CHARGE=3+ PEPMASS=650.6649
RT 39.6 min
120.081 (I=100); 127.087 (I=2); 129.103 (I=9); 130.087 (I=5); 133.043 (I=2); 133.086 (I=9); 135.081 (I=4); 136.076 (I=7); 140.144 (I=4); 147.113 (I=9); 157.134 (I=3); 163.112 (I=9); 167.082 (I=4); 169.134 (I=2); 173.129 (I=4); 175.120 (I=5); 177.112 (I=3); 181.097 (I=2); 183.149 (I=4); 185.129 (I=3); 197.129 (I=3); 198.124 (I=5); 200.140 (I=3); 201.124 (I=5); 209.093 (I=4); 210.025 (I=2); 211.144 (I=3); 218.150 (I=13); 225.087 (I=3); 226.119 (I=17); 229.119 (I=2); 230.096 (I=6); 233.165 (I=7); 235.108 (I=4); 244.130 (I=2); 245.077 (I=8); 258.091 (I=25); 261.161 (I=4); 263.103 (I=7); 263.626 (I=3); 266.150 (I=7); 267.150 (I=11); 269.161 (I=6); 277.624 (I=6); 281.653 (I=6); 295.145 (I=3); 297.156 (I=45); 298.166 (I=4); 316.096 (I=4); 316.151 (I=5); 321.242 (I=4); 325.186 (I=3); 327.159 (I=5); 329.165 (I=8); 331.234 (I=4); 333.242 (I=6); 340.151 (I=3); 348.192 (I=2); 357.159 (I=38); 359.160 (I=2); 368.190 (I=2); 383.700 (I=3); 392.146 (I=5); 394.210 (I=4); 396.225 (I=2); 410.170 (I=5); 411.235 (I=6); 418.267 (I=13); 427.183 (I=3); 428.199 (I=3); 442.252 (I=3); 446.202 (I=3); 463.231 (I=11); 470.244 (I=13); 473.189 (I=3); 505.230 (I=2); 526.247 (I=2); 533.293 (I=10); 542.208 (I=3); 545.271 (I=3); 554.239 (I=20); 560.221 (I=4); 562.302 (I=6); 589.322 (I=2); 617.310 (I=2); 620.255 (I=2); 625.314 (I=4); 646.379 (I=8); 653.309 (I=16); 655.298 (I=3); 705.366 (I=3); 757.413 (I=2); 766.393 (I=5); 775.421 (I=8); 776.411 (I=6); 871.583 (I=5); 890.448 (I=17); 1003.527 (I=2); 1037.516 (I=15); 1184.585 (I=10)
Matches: {"[+26.0157]-QAAPC[+57.0215]VLFFDELDSIAK": "90%"}
Modified residues: an acetaldehyde adduct on the N-terminus and carbamidomethylation on C5
Precursor mass error: +6.4 ppm
From protein: Transitional endoplasmic reticulum ATPase (VCP, P55072)
Residues: 568-584
Protein's organism: Homo sapiens
Precursor neutral mass: 1948.973 Da
Residues whose order the peaks leave open: Q1-A2
Matched peaks:
147.11 y1
218.15 y2
331.23 y3
418.27 y4
533.29 y5
267.15 y5^2
646.38 y6
775.42 y7
890.45 y8
1037.52 y9
1184.59 y10
226.12 b2
297.16 b3
394.21 b4
554.24 b5
653.31 b6
766.39 b7
129.10 y1-H2O
130.09 y1-NH3
200.14 y2-H2O
201.12 y2-NH3
757.41 y7-H2O
209.09 b2-NH3
127.09 a1
198.12 a2
269.16 a3
526.25 a5
625.31 a6
157.13 internal IA-CO
185.13 internal IA
229.12 internal LD
230.10 internal PC[+57.0215]-CO
233.17 internal LF-CO
235.11 internal FD-CO
245.08 internal DE
258.09 internal PC[+57.0215]
261.16 internal LF
263.10 internal FD
295.15 internal FF
316.15 internal LDS
357.16 internal PC[+57.0215]V
392.15 internal FDE
410.17 internal FFD
428.20 internal APC[+57.0215]V
470.24 internal PC[+57.0215]VL
473.19 internal DELD
505.23 internal FDEL
617.31 internal PC[+57.0215]VLF
120.08 imm F
133.04 imm C(cam)

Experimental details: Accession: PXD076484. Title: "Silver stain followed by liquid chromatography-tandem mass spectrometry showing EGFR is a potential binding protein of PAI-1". Sample from Homo sapiens. Sample conditions: strain: Panc-1; material: pancreatic ductal adenocarcinoma cells; treatment: pull-down with bait Flag-PAI-1; extract: anti-Flag immunoprecipitate. The digestion used trypsin. The instrument in this experiment was Q Exactive Plus; ions were fragmented by HCD.